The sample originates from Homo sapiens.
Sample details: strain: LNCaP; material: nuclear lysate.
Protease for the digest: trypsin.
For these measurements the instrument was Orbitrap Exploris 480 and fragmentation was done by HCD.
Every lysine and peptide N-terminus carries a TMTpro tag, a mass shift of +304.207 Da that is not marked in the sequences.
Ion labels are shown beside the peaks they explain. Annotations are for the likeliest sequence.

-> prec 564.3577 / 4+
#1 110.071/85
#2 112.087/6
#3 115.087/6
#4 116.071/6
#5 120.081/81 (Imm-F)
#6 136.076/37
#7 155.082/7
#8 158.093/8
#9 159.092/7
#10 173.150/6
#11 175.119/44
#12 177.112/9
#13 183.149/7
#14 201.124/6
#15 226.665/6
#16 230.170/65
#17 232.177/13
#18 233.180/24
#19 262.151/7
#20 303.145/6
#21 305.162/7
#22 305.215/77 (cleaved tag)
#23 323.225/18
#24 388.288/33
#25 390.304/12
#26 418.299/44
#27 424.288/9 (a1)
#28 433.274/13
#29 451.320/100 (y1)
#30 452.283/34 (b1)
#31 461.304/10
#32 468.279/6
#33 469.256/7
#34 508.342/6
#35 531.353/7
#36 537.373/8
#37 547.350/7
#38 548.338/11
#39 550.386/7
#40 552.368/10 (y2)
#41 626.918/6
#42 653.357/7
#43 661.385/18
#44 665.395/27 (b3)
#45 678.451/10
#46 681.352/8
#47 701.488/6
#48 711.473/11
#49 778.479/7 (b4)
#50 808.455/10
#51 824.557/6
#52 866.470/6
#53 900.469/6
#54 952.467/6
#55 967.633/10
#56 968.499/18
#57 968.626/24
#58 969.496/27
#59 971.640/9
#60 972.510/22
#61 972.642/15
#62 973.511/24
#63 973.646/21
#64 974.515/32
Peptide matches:
- FNVIQPGPIKTK [highly likely]
Molecular formula: C87[13C]21H179N19[15N]6O25 | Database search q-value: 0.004 | Species: Homo sapiens | Measured neutral mass: 2253.402 Da | Residues whose order the peaks leave open: N2-V3, Q5-K10